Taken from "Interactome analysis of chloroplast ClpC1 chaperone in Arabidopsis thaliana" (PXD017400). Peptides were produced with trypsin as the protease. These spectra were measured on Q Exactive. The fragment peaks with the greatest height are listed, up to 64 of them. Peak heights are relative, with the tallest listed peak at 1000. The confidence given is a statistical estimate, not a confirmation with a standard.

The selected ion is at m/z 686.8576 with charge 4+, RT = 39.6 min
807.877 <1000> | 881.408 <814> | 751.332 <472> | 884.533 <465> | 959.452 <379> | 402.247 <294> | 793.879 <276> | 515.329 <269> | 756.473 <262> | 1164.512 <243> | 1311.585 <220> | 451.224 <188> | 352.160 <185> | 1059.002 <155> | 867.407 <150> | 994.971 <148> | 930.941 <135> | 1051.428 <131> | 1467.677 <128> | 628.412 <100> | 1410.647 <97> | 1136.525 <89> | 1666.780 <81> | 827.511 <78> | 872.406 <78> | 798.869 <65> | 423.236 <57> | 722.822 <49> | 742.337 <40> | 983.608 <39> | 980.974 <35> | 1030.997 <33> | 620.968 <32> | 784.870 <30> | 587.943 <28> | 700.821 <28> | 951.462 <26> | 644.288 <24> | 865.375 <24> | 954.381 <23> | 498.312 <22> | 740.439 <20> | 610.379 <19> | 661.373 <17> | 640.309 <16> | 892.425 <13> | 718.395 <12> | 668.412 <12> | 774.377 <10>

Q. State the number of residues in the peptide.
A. Number of residues: 27.

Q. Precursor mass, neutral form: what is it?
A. Applying (m/z − 1.00728) × 4 yields 2743.401 Da.

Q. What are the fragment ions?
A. b15++ at 807.877; b16++ at 881.408; b14++ at 751.332; y10 at 884.533; b18++ at 959.452; y4 at 402.247; y5 at 515.329; y8 at 756.473; b4 at 451.224; b3 at 352.160; b21++ at 1059.002; b19++ at 994.971; b17++ at 930.941; y6 at 628.412; y9 at 827.511; b16-H2O++ at 872.406; b15-H2O++ at 798.869; a4 at 423.236; b13++ at 722.822; b14-H2O++ at 742.337; y11 at 983.608; b17+++ at 620.968; b16+++ at 587.943; y5-NH3 at 498.312; b6 at 661.373; b8 at 892.425; b7 at 718.395; y7-NH3 at 668.412

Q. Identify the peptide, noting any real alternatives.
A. VDHVPLGC[+71.0371]GHDNEGLFVGAAGLLGLGR
Confidence: good, 85%

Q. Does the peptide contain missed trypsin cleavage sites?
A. Missed cleavages: none.

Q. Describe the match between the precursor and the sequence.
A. Using the theoretical m/z of 686.8539, one obtains an error of +5.4 ppm.

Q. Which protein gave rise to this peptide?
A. Eukaryotic aspartyl protease family protein (F15G16.210, Q9M356), residues 240 to 266 (other genes whose proteins hold it: 3).

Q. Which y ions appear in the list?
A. y4, y5, y6, y8, y9, y10 and y11.